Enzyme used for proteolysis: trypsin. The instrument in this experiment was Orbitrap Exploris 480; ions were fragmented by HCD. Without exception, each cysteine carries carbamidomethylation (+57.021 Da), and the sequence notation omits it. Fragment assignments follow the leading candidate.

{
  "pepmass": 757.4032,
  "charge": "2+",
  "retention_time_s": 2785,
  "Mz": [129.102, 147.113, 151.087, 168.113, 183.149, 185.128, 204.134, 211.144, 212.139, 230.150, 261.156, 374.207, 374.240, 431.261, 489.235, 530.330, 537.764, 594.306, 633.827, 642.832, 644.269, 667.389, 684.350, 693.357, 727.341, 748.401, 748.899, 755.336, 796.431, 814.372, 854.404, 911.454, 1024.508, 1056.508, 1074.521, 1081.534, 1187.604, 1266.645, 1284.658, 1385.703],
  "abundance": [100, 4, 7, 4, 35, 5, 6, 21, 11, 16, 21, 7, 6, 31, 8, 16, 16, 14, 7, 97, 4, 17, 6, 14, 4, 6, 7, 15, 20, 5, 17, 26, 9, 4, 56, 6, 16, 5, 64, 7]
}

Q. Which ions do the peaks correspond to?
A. y1 +K 147.113, y2 +G 204.134, y3 +G 261.156, y4 +L 374.240, y5 +G 431.261, y6 +V 530.330, y7 +H 667.389, y8 +E 796.431, y9 +D 911.454, y10 +Y 1074.521, y10 2+ 537.764, y11 +L 1187.604, y11 2+ 594.306, y12 +P 1284.658, y12 2+ 642.832, y13 +T 1385.703, y13 2+ 693.357, b2 +KT 230.150, b13 2+ 684.350, y1-H2O 129.102, y10-H2O 1056.508, y12-H2O 1266.645, y12-H2O 2+ 633.827, b2-H2O 212.139, precursor-H2O 2+ 748.401, int(PL-CO) 183.149, int(PL) 211.144, int(PLY) 374.207, int(PLYD) 489.235, int(PLYDEH) 755.336, precursor-H2O 2+ iso1 748.899

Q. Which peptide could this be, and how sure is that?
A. KTPLYDEHVGLGGK, probability 0.99

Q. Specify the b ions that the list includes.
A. b2 and b13.